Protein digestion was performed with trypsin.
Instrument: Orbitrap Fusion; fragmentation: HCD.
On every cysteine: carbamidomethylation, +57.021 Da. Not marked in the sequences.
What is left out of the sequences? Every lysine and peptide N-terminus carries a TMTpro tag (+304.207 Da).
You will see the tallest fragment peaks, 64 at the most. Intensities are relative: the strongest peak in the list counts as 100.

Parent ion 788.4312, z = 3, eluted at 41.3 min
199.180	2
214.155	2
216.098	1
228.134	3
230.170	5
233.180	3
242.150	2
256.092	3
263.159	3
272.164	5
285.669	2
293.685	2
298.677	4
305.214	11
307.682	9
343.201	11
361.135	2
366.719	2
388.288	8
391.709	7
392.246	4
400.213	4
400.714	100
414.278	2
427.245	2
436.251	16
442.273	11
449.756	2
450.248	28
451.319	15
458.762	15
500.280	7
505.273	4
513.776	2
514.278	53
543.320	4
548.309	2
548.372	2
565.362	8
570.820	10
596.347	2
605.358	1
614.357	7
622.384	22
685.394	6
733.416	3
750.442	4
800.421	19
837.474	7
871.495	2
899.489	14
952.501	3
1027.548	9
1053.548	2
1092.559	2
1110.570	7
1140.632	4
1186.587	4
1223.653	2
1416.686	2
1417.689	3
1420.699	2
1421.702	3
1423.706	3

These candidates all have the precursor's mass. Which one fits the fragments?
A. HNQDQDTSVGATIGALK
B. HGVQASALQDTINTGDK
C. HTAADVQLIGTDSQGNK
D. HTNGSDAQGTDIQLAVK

The answer is C.

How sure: very high, 99%
Peak annotations: 451.32 [y1], 565.36 [y2], 622.38 [y3], 750.44 [y4], 837.47 [y5], 952.50 [y6], 1053.55 [y7], 1110.57 [y8], 1223.65 [y9], 442.27 [b1], 543.32 [b2], 272.16 [b2++], 614.36 [b3], 307.68 [b3++], 685.39 [b4], 343.20 [b4++], 800.42 [b5], 400.71 [b5++], 899.49 [b6], 450.25 [b6++], 1027.55 [b7], 514.28 [b7++], 1140.63 [b8], 570.82 [b8++], 605.36 [y3-NH3], 733.42 [y4-NH3], 1092.56 [y8-H2O], 263.16 [b2-H2O++], 596.35 [b3-H2O], 298.68 [b3-H2O++], 391.71 [b5-H2O++], 505.27 [b7-H2O++], 414.28 [a1], 871.50 [a6], 214.16 [internal QL-CO], 216.10 [internal SQ], 228.13 [internal VQ], 242.15 [internal QL], 361.14 [internal GTDS], 305.21 [cleaved tag]